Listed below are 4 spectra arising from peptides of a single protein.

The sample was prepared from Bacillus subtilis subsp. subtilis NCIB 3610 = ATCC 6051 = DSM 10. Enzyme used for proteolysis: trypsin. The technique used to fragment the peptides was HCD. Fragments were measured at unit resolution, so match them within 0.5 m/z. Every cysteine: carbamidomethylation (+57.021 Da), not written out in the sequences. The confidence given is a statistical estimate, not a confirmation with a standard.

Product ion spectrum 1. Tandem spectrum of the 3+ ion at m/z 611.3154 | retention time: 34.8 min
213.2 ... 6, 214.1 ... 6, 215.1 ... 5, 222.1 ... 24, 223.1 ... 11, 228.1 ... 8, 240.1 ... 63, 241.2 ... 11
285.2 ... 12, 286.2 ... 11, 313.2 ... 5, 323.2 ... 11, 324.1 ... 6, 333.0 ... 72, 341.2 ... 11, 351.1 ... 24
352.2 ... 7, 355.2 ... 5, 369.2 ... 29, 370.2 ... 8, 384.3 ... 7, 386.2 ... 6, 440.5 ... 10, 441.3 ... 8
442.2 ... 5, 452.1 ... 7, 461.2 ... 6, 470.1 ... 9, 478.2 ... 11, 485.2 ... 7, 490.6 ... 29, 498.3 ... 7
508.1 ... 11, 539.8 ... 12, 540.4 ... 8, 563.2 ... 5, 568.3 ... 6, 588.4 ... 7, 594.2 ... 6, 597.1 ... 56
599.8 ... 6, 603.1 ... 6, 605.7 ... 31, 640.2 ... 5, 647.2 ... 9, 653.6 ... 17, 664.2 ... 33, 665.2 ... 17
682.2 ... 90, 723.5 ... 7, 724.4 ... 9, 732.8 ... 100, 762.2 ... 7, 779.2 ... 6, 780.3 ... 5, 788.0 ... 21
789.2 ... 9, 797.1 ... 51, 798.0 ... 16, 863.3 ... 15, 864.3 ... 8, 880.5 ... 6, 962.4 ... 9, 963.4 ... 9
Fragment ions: y3+ 478.2 | y5+ 664.2 | y5++ 333.0 | y7+ 880.5 | y8++ 490.6 | y9++ 539.8 | y10++ 597.1 | y11++ 653.6 | y12++ 682.2 | y13++ 732.8 | y14++ 797.1 | b2+ 240.1 | b3+ 369.2 | b4+ 470.1 | b6+ 640.2 | y2-H2O+ 313.2 | y5-NH3+ 647.2 | y7-NH3+ 863.3 | y14-H2O++ 788.0 | b2-H2O+ 222.1 | b3-H2O+ 351.1 | a3+ 341.2 | parent-H2O+++ 605.7 | b3+ 13C 370.2 | y5+ 13C 665.2 | y7-NH3+ 13C 864.3
Hits:
1) (-17.03)-QKETGLNVVTDGEFRR (99%)

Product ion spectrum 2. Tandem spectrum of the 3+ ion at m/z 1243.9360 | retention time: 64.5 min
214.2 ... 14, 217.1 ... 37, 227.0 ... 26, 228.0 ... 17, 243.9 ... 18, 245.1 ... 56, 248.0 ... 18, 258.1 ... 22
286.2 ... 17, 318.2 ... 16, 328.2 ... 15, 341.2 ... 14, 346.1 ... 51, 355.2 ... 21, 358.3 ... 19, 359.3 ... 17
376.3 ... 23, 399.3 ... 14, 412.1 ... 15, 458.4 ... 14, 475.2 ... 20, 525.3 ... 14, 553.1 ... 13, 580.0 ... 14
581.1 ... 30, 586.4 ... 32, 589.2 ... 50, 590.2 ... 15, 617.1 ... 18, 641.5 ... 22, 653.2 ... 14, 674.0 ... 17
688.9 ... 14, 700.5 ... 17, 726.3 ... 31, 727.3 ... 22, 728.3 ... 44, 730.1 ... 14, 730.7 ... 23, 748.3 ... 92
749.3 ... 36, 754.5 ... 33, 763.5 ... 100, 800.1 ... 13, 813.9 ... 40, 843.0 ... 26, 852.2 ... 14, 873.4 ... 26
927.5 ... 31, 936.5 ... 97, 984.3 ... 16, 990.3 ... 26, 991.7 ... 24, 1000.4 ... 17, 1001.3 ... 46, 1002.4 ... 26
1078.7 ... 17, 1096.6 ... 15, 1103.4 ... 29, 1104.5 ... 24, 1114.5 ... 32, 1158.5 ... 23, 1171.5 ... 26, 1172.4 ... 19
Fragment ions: y2+ 248.0 | y4+ 475.2 | y5+ 589.2 | y6+ 726.3 | y7+ 873.4 | y8+ 1001.3 | y9+ 1114.5 | y10+ 1171.5 | y10++ 586.4 | y13++ 763.5 | y14++ 813.9 | y16++ 936.5 | y17++ 1000.4 | y19++ 1078.7 | b2+ 258.1 | b4+ 581.1 | b5+ 728.3 | b7+ 990.3 | b8+ 1103.4 | b10++ 674.0 | y5+ 13C 590.2 | y8+ 13C 1002.4 | b8+ 13C 1104.5 | y10+ 13C 1172.4
Hits:
1) AWWHFDFLENLDGVEPFTPEQGIQFHNVQTK (99%)

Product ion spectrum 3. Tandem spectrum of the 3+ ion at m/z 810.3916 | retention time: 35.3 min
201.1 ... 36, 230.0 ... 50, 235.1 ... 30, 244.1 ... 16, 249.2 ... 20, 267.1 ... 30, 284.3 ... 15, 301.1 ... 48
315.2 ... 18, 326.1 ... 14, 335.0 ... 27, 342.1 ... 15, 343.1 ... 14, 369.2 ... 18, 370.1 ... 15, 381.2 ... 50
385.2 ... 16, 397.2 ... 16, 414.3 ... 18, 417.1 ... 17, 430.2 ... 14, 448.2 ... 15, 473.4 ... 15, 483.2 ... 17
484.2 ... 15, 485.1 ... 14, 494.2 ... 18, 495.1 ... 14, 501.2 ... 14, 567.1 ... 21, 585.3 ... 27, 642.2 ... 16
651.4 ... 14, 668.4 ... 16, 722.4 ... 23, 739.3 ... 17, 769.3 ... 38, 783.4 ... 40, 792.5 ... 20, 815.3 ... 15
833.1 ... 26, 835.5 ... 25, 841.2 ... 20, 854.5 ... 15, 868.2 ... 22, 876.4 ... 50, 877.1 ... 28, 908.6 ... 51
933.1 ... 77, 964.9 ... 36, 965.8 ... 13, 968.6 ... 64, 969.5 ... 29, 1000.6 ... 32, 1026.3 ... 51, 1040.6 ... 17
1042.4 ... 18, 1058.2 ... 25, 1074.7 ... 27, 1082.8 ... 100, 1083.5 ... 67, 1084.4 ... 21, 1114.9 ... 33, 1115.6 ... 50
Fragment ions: y2+ 335.0 | y3+ 448.2 | y4+ 585.3 | y6+ 833.1 | y6++ 417.1 | y15++ 908.6 | y16++ 964.9 | y17++ 1000.6 | y18++ 1058.2 | y19++ 1114.9 | b2+ 201.1 | b3+ 315.2 | b5+ 501.2 | b12++ 642.2 | b5-H2O+ 483.2 | b4+ or y3-H2O+ 430.2 | y13++ or y6-H2O+ 815.3
Hits:
1) SINDAIADRPDDLTVTM(+15.99)HICR (99%)

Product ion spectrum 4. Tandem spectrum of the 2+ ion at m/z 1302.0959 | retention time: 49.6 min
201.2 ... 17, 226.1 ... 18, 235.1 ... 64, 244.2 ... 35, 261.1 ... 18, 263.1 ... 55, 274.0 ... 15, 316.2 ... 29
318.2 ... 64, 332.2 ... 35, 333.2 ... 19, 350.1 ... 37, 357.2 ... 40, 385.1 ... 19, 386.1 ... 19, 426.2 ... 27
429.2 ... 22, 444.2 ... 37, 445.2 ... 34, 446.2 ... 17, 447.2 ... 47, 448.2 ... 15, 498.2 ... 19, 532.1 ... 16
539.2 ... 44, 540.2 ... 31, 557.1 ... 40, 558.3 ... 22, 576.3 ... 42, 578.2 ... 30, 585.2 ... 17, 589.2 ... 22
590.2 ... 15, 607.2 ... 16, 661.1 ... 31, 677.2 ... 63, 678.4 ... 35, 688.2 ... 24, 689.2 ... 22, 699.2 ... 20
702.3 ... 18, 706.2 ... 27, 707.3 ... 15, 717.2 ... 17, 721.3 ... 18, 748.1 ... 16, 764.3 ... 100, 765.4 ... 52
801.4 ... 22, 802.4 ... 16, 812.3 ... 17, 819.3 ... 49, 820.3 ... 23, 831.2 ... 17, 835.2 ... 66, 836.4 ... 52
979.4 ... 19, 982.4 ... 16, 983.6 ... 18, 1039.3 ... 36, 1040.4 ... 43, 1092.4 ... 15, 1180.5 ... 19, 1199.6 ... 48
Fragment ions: y2+ 261.1 | y3+ 318.2 | y4+ 447.2 | y5+ 576.3 | y6+ 677.2 | y7+ 764.3 | y8+ 835.2 | y9+ 982.4 | y10+ 1039.3 | y11+ 1199.6 | b2+ 263.1 | b3+ 350.1 | b5+ 578.2 | b6+ 706.2 | b7+ 819.3 | b8+ 979.4 | b9+ 1092.4 | y4-H2O+ 429.2 | b3-H2O+ 332.2 | b6-H2O+ 688.2 | b7-H2O+ 801.4 | a2+ 235.1 | y4+ 13C 448.2 | b6+ 13C 707.3 | y7+ 13C 765.4 | b7+ 13C 820.3
Hits:
1) YVSLDQLCLSPQCGFASTEEGNK (99%)

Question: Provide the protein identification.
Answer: Uncharacterized protein YxjG (yxjG, P42318).

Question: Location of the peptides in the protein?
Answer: QKETGLNVVTDGEFRR (66-81), AWWHFDFLENLDGVEPFTPEQGIQFHNVQTK (82-112), SINDAIADRPDDLTVTMHICR (232-252), YVSLDQLCLSPQCGFASTEEGNK (334-356).

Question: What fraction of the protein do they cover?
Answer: Coverage = 91/378 residues = 24%.